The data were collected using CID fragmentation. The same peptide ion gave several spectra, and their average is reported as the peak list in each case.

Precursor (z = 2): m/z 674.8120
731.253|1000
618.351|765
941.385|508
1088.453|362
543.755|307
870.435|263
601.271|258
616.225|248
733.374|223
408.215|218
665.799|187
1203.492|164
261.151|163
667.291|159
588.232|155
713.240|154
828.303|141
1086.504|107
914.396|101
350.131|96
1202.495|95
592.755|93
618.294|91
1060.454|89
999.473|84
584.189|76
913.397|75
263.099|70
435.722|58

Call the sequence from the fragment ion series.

Converting the precursor at m/z 674.8120 (2+) to neutral mass gives 1347.609 Da.

Beginning at water plus a proton (19.018), read the y ions from the C-terminus:
y2 261.151: +242.133 = a gap that may be E + L/I, or K + N (this step gives no order)
y3 408.215: +147.064 = F
y5 618.351: +210.136 = a gap that may be L/I + P (this step gives no order)
y6 733.374: +115.023 = D
y7 870.435: +137.061 = H
y8 999.473: +129.038 = E
y9 1086.504: +87.031 = S
Intact peptide (MH+) less the final y ion: 262.11 = a gap that may be D + F, or V + Y (this step gives no order)

b ladder, read from the N-terminal end, beginning with a proton (1.007):
b2 263.099: +262.092 = a gap that may be D + F, or M + M (this step gives no order)
b3 350.131: +87.032 = S
b5 616.225: +266.094 = a gap that may be E + H (this step gives no order)
b6 731.253: +115.028 = D
b7 828.303: +97.050 = P
b8 941.385: +113.082 = L/I
b9 1088.453: +147.068 = F
b10 1202.495: +114.042 = N
From the last b ion up to MH+ less water: 128.11 = K

These singly charged ions give only part of the sequence: <262.092>SEHDPLFNK. Leu and Ile weigh the same, so both are written L.

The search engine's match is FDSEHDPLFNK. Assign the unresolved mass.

The gap of 262.092 is FD, calculated 262.095.
The peptide's calculated mass is 1347.610 Da.

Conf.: 99%
Labelled peaks: {"y(2)": 261.151, "b(2)": 263.099, "b(3)": 350.131, "y(3)": 408.215, "y(7)^2": 435.722, "y(9)^2": 543.755, "a(5)": 588.232, "y(10)^2": 601.271, "b(5)": 616.225, "y(5)": 618.351, "precursor-18^2": 665.799, "b(6)-18": 713.240, "b(6)": 731.253, "y(6)": 733.374, "b(7)": 828.303, "y(7)": 870.435, "a(8)": 913.397, "b(8)": 941.385, "y(8)": 999.473, "a(9)": 1060.454, "y(9)": 1086.504, "b(9)": 1088.453, "b(10)": 1202.495}